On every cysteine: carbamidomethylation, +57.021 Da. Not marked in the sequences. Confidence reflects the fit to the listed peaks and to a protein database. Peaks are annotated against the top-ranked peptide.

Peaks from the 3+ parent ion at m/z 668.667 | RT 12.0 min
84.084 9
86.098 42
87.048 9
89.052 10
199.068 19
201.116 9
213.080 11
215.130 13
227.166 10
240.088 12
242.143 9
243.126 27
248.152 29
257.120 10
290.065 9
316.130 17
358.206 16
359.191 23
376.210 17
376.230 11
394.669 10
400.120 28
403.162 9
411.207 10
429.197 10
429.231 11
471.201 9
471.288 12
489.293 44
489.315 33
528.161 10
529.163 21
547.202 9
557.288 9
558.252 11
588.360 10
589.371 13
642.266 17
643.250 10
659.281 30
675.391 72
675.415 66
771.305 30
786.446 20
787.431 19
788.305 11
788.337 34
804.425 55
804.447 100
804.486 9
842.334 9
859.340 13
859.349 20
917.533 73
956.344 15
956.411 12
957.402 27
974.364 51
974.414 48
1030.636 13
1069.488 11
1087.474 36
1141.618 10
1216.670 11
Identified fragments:
y2 248.152
y3 376.210
y4 489.293
y5 588.360
y6 675.415
y7 804.447
y8 917.533
y9 1030.636
y11 1216.670
b2 257.120
b5 659.281
b6 788.337
b7 859.349
b8 974.364
b9 1087.474
y3-H2O 358.206
y3-NH3 359.191
y4-H2O 471.288
y7-H2O 786.446
y7-NH3 787.431
b2-NH3 240.088
b3-NH3 400.120
b4-NH3 529.163
b5-NH3 642.266
b6-NH3 771.305
b7-NH3 842.334
b8-H2O 956.411
b9-H2O 1069.488
internal CEL 403.162
internal LEAD 429.197
internal IESV 429.231
immonium L/I 86.098
Suggested sequence: QQCELEADLIESVLQTK, 0.99
Bond coverage: 12 of 16
Neutral mass: 2002.979 Da
Order taken from the database: C3-L5, T16-K17

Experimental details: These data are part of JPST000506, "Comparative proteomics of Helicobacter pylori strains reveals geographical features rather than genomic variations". Conditions of this sample: organism: Helicobacter pylori. Digestion protease: trypsin.